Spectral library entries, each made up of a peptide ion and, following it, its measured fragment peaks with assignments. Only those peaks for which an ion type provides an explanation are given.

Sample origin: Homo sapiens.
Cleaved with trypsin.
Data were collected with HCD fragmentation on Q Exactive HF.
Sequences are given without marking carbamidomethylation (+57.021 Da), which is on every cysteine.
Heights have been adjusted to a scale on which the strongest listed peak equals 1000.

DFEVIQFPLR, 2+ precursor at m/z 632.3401
101.072 [26] = imm Q
102.055 [94] = imm E
120.081 [556] = imm F
175.119 [149] = y1
183.149 [26] = int PL-CO
185.165 [40] = int VI-CO
201.124 [105] = int EV-CO
211.145 [102] = int PL
213.161 [25] = int VI
229.118 [97] = int EV
235.108 [1000] = a2
242.150 [48] = int IQ
245.092 [30] = b2-H2O
263.103 [513] = b2
277.119 [131] = int FE
368.230 [164] = y3-NH3
385.256 [119] = y3
392.145 [383] = b3
491.214 [40] = b4
532.323 [173] = y4
643.357 [44] = y5-NH3
660.383 [271] = y5
773.468 [407] = y6
872.535 [265] = y7
1001.577 [185] = y8
Chance of being right: 0.99

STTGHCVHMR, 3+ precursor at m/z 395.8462
110.072 [1000] = imm H
112.087 [54] = imm R-NH3
131.081 [21] = int TG-CO
133.043 [26] = imm C(cam)
159.076 [23] = int TG
161.092 [223] = a2
167.093 [76] = int GH-CO
171.077 [108] = b2-H2O
175.119 [430] = y1
189.087 [86] = b2
195.088 [242] = int GH
209.140 [27] = int VH-CO
222.113 [67] = y3^2
237.135 [99] = int VH
278.125 [32] = int TGH-H2O
296.135 [66] = int TGH
298.096 [31] = int HC
306.159 [222] = y2
351.662 [26] = y5^2
355.119 [28] = int GHC
420.192 [375] = y6^2
426.191 [62] = y3-NH3
443.218 [271] = y3
448.702 [175] = y7^2
456.166 [25] = int TGHC
490.219 [19] = y8-H2O^2
499.227 [130] = y8^2
542.287 [241] = y4
685.292 [31] = y5-NH3
702.318 [575] = y5
839.375 [31] = y6
896.400 [19] = y7
Chance of being right: 0.99

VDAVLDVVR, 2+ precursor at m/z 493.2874
143.118 [282] = int AV-CO
158.093 [38] = y1-NH3
171.113 [29] = int AV
175.119 [412] = y1
185.165 [133] = int VL-CO
187.072 [77] = int DA
187.108 [416] = a2
213.160 [37] = int VL
215.103 [946] = b2
229.118 [19] = int LD
257.161 [109] = y2-NH3
258.146 [55] = a3
268.129 [26] = b3-H2O
274.187 [27] = y2
286.140 [614] = b3
328.187 [127] = int VLD
356.229 [25] = y3-NH3
357.214 [43] = a4
373.256 [470] = y3
385.209 [35] = b4
488.283 [364] = y4
601.367 [1000] = y5
700.435 [305] = y6
771.471 [630] = y7
886.500 [417] = y8
Chance of being right: 0.99

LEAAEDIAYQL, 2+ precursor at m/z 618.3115
101.071 [133] = imm Q
102.055 [24] = imm E
132.102 [134] = y1
136.076 [1000] = imm Y
157.133 [27] = int IA-CO
185.128 [44] = int IA
207.113 [114] = int AY-CO
215.139 [168] = a2
235.108 [35] = int AY
242.150 [277] = y2-H2O
243.134 [392] = b2
260.160 [141] = y2
272.125 [31] = int EAA
292.129 [142] = int YQ
300.155 [43] = int DIA
314.171 [99] = b3
316.115 [30] = int AED
385.209 [37] = b4
387.151 [92] = int AAED
401.167 [27] = int EAAE
629.278 [45] = b6
742.362 [41] = b7
813.398 [32] = b8
Chance of being right: 0.99

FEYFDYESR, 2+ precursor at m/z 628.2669
102.056 [51] = imm E
120.081 [1000] = imm F
136.076 [604] = imm Y
175.119 [149] = y1
245.124 [22] = y2-NH3
249.123 [500] = a2
262.151 [189] = y2
265.119 [20] = int EY-CO
277.118 [290] = b2
293.114 [19] = int EY
391.194 [17] = y3
426.166 [44] = int YFD
554.257 [264] = y4
669.285 [202] = y5
816.352 [171] = y6
979.416 [241] = y7
1090.443 [19] = y8-H2O
1108.456 [24] = y8
Chance of being right: 0.99

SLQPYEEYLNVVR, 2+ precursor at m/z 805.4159
101.072 [633] = imm Q
136.076 [195] = imm Y
173.129 [808] = a2
175.119 [71] = y1
201.124 [322] = b2
233.128 [156] = int PY-CO
261.124 [62] = int PY
329.182 [36] = b3
390.166 [65] = int PYE
422.155 [46] = int YEE
487.297 [52] = y4
519.209 [37] = int PYEE
600.383 [49] = y5
641.325 [34] = y10^2
696.352 [215] = y11-H2O^2
763.445 [176] = y6
892.490 [162] = y7
1021.529 [240] = y8
1184.593 [205] = y9
1281.649 [1000] = y10
Chance of being right: 0.99